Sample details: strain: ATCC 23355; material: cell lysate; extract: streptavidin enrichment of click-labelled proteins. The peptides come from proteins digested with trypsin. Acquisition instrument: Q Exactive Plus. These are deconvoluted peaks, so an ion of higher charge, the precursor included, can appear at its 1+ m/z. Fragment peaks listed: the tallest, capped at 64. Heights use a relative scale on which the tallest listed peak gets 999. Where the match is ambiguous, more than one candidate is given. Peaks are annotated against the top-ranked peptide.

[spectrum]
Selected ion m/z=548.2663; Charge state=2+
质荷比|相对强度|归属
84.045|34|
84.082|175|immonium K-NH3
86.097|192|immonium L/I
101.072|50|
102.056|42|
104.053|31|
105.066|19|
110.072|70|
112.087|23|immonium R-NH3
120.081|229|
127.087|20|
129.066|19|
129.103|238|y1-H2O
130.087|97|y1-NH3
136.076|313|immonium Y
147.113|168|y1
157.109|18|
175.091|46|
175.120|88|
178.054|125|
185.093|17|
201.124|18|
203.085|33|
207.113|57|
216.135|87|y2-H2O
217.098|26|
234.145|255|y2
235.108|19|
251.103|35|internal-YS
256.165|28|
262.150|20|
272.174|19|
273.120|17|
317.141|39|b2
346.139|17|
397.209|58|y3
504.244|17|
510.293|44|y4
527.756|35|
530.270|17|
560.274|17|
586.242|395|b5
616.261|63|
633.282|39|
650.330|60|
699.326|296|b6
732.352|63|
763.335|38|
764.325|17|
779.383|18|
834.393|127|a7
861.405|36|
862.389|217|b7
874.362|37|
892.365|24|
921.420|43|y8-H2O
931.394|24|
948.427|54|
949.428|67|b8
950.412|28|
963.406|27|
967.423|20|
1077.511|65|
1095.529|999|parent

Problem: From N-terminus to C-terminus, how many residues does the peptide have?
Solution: Residue count: 9.

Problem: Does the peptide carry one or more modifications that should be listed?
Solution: Yes. Present: carbamidomethylation on C2.

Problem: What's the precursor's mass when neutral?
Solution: 1094.518 Da, calculated as (m/z − 1.00728) × 2.

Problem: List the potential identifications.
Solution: RC(cam)PGDLYSK, probability 99%

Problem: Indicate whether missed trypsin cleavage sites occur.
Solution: Uncut after R1; total 1.